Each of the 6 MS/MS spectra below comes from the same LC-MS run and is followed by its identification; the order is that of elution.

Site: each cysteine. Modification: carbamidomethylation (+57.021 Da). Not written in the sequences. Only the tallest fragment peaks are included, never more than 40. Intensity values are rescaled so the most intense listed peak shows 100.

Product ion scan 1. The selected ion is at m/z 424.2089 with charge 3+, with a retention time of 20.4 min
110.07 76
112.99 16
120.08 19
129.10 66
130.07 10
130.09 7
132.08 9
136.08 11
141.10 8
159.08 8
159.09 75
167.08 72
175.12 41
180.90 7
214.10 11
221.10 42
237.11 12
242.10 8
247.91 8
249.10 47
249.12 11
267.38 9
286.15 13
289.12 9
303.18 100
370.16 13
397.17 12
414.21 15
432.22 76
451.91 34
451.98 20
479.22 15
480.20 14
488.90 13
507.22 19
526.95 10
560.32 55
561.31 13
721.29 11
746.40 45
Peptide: QMQHWKEQR
Estimated confidence: almost certain
Competing matches: none in contention
Matched intensity: 50%
Protein's organism: Homo sapiens
Precursor neutral mass: 1269.605 Da
Identified fragments: 175.12: y1 | 303.18: y2 | 432.22: y3 | 560.32: y4 | 746.40: y5 | 286.15: y2-NH3 | 414.21: y3-H2O | 242.10: b2-H2O | 370.16: b3-H2O | 507.22: b4-H2O | 110.07: Imm-H | 159.09: Imm-W

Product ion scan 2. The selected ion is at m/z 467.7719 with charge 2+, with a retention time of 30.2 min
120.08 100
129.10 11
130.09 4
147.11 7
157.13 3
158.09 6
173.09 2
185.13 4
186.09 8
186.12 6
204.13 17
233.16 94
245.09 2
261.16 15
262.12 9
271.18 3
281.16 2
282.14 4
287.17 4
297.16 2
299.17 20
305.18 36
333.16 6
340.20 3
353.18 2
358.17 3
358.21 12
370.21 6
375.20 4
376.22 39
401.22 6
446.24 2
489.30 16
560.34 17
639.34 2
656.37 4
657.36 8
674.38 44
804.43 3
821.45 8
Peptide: LFNAIATGK
Estimated confidence: almost certain
Competing matches: none in contention
Matched intensity: 95%
Protein's organism: Homo sapiens
Precursor neutral mass: 933.529 Da
Identified fragments: 147.11: y1 | 204.13: y2 | 305.18: y3 | 376.22: y4 | 489.30: y5 | 560.34: y6 | 674.38: y7 | 821.45: y8 | 261.16: b2 | 375.20: b3 | 446.24: b4 | 129.10: y1-H2O | 130.09: y1-NH3 | 186.12: y2-H2O | 287.17: y3-H2O | 358.21: y4-H2O | 656.37: y7-H2O | 657.36: y7-NH3 | 804.43: y8-NH3 | 233.16: a2 | 157.13: int AI-CO | 158.09: int NA-CO | 173.09: int AT | 185.13: int AI | 186.09: int NA | 262.12: int FN | 299.17: int NAI | 333.16: int FNA | 370.21: int NAIA | 120.08: Imm-F

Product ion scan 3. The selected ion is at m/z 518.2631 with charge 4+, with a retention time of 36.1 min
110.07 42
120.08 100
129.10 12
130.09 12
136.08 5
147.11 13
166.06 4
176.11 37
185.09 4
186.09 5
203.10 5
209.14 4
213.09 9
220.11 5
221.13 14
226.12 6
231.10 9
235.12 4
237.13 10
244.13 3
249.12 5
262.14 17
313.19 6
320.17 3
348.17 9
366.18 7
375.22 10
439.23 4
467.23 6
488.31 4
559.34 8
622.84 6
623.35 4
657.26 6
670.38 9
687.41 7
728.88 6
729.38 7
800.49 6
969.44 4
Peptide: FTEVHPDYGSHIQALLDK
Estimated confidence: almost certain
Competing matches: none in contention
Matched intensity: 84%
Protein's organism: Homo sapiens
Precursor neutral mass: 2069.023 Da
Identified fragments: 147.11: y1 | 262.14: y2 | 375.22: y3 | 488.31: y4 | 559.34: y5 | 687.41: y6 | 800.49: y7 | 313.19: y8+++ | 622.84: y11++ | 728.88: y13++ | 249.12: b2 | 129.10: y1-H2O | 130.09: y1-NH3 | 244.13: y2-H2O | 670.38: y6-NH3 | 221.13: a2 | 185.09: int PD-CO | 203.10: int TE-CO | 209.14: int VH-CO | 213.09: int PD | 231.10: int TE | 235.12: int HP | 237.13: int VH | 348.17: int EVH-H2O | 366.18: int EVH | 467.23: int TEVH | 657.26: int PDYGSH | 110.07: Imm-H | 120.08: Imm-F | 136.08: Imm-Y | 729.38: y13++ isotope

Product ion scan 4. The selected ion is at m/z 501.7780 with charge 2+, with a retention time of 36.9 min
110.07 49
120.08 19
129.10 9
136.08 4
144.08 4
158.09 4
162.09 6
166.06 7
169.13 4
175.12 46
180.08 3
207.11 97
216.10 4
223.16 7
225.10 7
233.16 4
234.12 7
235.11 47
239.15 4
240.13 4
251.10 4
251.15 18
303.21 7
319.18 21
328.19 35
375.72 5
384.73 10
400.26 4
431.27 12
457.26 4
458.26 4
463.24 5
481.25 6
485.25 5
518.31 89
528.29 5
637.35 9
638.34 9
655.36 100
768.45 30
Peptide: SFIHSQKR
Estimated confidence: almost certain
Competing matches: none in contention
Matched intensity: 91%
Protein's organism: Homo sapiens
Precursor neutral mass: 1001.541 Da
Identified fragments: 175.12: y1 | 303.21: y2 | 431.27: y3 | 518.31: y4 | 655.36: y5 | 328.19: y5++ | 768.45: y6 | 384.73: y6++ | 458.26: y7++ | 235.11: b2 | 485.25: b4 | 158.09: y1-NH3 | 637.35: y5-H2O | 638.34: y5-NH3 | 319.18: y5-H2O++ | 375.72: y6-H2O++ | 234.12: b4-H2O++ | 207.11: a2 | 457.26: a4 | 216.10: int SQ | 223.16: int IH-CO | 225.10: int HS | 251.15: int IH | 481.25: int HSQK | 110.07: Imm-H | 120.08: Imm-F

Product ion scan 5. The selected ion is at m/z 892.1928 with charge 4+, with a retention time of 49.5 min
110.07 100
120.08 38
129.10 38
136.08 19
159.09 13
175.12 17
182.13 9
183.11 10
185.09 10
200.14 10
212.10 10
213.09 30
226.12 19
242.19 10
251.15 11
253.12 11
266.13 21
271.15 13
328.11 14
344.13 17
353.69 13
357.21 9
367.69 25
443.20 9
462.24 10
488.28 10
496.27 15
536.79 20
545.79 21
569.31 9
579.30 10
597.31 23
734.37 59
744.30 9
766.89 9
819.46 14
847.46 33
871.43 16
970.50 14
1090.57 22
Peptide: RNPQTHLKDPDMVWDFWSLRPESLHQVSF
Estimated confidence: highly likely
Competing matches: none in contention
Matched intensity: 81%
Protein's organism: Homo sapiens
Precursor neutral mass: 3564.742 Da
Identified fragments: 253.12: y2 | 271.15: b2 | 496.27: b4 | 597.31: b5 | 734.37: b6 | 367.69: b6++ | 847.46: b7 | 488.28: b8++ | 1090.57: b9 | 545.79: b9++ | 766.89: b13++ | 462.24: y4-H2O | 579.30: b5-H2O | 536.79: b9-H2O++ | 569.31: a5 | 819.46: a7 | 185.09: int DP-CO | 212.10: int NP | 213.09: int DP | 226.12: int PQ | 242.19: int LK | 251.15: int HL | 266.13: int HQ | 328.11: int DPD | 344.13: int PDM | 357.21: int LKD | 443.20: int PDMV | 744.30: int PDMVWD | 110.07: Imm-H | 120.08: Imm-F | 159.09: Imm-W

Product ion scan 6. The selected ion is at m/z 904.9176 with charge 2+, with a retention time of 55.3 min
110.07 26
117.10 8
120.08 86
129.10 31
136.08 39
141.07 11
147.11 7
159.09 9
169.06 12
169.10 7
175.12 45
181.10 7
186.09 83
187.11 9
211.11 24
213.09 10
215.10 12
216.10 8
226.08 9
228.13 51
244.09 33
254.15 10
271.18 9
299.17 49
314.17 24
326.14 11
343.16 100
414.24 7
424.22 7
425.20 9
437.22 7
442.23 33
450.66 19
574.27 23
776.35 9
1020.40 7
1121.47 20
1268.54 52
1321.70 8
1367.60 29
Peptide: VQDVVFTDEMAHFDR
Estimated confidence: almost certain
Competing matches: none in contention
Matched intensity: 65%
Protein's organism: Homo sapiens
Precursor neutral mass: 1807.821 Da
Identified fragments: 175.12: y1 | 437.22: y3 | 574.27: y4 | 776.35: y6 | 1121.47: y9 | 1268.54: y10 | 1367.60: y11 | 228.13: b2 | 343.16: b3 | 442.23: b4 | 211.11: b2-NH3 | 326.14: b3-NH3 | 424.22: b4-H2O | 425.20: b4-NH3 | 414.24: a4 | 187.11: int DV-CO | 215.10: int DV | 216.10: int QD-CO | 244.09: int QD | 314.17: int DVV | 110.07: Imm-H | 120.08: Imm-F

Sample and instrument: The sample was taken from Homo sapiens. Peptides were fragmented with HCD.